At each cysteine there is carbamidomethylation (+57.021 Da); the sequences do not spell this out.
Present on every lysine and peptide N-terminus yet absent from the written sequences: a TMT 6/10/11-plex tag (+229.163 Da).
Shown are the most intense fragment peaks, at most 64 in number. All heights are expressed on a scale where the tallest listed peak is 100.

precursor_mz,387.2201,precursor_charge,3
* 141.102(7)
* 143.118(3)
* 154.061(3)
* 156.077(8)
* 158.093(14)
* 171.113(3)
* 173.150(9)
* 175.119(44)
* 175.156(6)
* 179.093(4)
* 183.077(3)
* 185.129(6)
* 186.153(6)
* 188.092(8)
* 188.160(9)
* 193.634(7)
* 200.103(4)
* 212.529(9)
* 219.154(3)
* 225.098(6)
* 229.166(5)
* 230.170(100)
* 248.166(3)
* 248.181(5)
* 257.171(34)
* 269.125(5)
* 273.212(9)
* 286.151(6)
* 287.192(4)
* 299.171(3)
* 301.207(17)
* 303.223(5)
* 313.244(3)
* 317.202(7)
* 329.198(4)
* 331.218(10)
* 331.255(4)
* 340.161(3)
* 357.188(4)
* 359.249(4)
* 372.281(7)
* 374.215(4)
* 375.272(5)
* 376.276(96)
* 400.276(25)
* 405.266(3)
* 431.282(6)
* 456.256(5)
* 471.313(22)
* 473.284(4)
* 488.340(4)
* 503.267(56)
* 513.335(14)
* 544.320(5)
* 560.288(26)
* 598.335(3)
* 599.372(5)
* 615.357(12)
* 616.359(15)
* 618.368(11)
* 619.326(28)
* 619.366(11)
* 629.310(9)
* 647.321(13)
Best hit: TGDGSHK (probable, 95%)
Elemental formula: C43[13C]8H84N12[15N]2O16 | Calculated mass: 1158.6399 Da | Mass error: -1.2 ppm | Bond coverage: 5 of 6 | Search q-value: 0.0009
Peak labels: {"230.170": "cleaved tag", "257.171": "y2(2+)", "303.223": "a1", "329.198": "y4(2+)", "331.218": "b1", "359.249": "y1-NH3", "376.276": "y1", "503.267": "b3", "513.335": "y2", "560.288": "b4", "619.326": "a5", "629.310": "b5-H2O", "647.321": "b5"}

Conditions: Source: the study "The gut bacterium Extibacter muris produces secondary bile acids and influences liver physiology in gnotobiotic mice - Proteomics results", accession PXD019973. Organism(s): Mus musculus. Liver lysed in urea/CHAPS buffer, desalted, TMT-10-plex labelled; nano-UPLC (C18, 150 min gradient) on Q Exactive HF; search against mouse UniProt in ProteomeDiscoverer 2.2. Recorded for this sample: material: liver. Cleaved with trypsin. MS used: Q Exactive HF.